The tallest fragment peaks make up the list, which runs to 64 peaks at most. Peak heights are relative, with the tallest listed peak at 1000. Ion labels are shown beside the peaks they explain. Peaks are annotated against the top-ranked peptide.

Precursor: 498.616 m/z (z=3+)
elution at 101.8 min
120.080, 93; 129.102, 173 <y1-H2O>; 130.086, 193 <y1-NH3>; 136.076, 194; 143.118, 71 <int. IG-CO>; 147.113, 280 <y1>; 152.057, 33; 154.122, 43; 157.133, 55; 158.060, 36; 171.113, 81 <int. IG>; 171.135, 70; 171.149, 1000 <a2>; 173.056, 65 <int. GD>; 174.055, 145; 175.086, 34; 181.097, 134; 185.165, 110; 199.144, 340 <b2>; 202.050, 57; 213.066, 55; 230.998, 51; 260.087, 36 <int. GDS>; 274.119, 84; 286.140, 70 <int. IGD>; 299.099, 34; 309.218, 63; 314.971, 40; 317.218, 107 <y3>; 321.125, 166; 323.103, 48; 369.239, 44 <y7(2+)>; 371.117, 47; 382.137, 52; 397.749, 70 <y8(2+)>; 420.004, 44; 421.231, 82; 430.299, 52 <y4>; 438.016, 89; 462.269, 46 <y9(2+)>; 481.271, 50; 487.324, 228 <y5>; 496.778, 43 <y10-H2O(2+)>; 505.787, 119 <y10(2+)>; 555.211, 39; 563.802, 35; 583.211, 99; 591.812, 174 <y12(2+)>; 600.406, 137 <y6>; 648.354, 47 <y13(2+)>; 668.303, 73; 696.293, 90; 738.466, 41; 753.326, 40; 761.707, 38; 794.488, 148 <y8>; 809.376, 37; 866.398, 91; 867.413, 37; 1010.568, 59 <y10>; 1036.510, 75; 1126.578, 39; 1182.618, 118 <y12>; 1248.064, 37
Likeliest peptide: VVIGDSEGHIGLGIK (confidence 99%)
Formula: C66H112N18O21; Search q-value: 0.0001; Cleavage: one end was not made by the enzyme; Order taken from the database: G4-D5, G13-I14

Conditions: Conditions of this sample: strain: CEA10; material: resting conidia. Proteins were subjected to digestion with trypsin. Source instrument: Q Exactive.